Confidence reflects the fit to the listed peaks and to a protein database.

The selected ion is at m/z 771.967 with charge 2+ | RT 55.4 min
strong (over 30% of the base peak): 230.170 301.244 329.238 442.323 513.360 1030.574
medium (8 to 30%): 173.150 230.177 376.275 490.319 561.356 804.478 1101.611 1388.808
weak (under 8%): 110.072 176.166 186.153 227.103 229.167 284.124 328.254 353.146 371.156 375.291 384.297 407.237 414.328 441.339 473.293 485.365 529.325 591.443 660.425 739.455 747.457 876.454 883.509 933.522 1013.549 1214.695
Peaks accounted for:
- y1 +K[+229.1629], 376.275
- y7, 1030.574
- y8 +A, 1101.611
- y9 +L, 1214.695
- b1 +[+229.1629]-V, 329.238
- b2 +L, 442.323
- b3 +A, 513.360
- y7-NH3, 1013.549
- a1, 301.244
- a2, 414.328
- a3, 485.365
- imm H, 110.072
- cleaved tag, 230.170
Interpretation: [+229.1629]-VLATETVSHK[+229.1629] (confidence 90%)
Mods: a TMT 6/10/11-plex tag on the N-terminus and a TMT 6/10/11-plex tag on K10
Calculated monoisotopic mass: 1541.9183 Da
Bond coverage: 4 of 9
From protein: RNA ligase 1 (RLIG1, Q8N999)
Taxon: Homo sapiens
Observed mass: 1541.919 Da
Residues whose order the peaks leave open: T4-H9

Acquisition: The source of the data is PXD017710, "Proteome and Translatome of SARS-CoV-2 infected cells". Species sampled: Homo sapiens. Protease for the digest: trypsin. Instrument and fragmentation method: Q Exactive HF, HCD.